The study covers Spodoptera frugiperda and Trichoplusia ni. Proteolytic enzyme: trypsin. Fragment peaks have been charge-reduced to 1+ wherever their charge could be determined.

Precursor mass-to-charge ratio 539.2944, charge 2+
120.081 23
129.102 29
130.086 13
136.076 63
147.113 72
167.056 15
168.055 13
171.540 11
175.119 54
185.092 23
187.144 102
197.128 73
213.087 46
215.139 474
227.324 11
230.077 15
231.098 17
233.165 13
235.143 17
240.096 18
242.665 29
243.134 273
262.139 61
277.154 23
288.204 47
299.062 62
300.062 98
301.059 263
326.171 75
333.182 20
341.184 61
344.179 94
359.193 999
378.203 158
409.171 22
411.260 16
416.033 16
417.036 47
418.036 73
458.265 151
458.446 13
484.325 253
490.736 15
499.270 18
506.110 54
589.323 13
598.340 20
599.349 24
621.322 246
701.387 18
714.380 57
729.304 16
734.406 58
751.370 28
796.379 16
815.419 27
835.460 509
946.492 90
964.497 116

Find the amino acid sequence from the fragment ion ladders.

The precursor has m/z 539.2944 and charge 2+, which gives a neutral mass of 1076.574 Da.

The y series goes from the C-terminus, and its starting value is water plus a proton (19.018):
y1 147.113: +128.095 = K
y2 262.139: +115.026 = D
y3 359.193: +97.054 = P
y4 458.265: +99.072 = V
y5 621.322: +163.057 = Y
y6 734.406: +113.084 = L/I
y7 835.460: +101.054 = T
y8 964.497: +129.037 = E
MH+ - last y ion: 113.08 = L/I

Starting from a proton (1.007), the b series reads from the N-terminus:
b2 243.134: +242.127 = a gap that fits E + L/I, or K + N (order open)
b3 344.179: +101.045 = T

Assigned peptide LETLYVPDK, theoretical mass 1076.575 Da. Note that the steps do not separate L from I.

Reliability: 0.99
Ions assigned:
| m/z | ion |
|---|---|
| 147.113 | y1 +K |
| 262.139 | y2 +D |
| 359.193 | y3 +P |
| 458.265 | y4 +V |
| 621.322 | y5 +Y |
| 734.406 | y6 +L |
| 835.460 | y7 +T |
| 964.497 | y8 +E |
| 243.134 | b2 +LE |
| 344.179 | b3 +T |
| 129.102 | y1-18 |
| 130.086 | y1-17 |
| 341.184 | y3-18 |
| 946.492 | y8-18 |
| 326.171 | b3-18 |
| 701.387 | b6-18 |
| 215.139 | a2 |
| 185.092 | internal PD-28 |
| 197.128 | internal VP |
| 213.087 | internal PD |
| 231.098 | internal ET |
| 277.154 | internal LY |
| 378.203 | internal TLY |
| 136.076 | imm(Y) |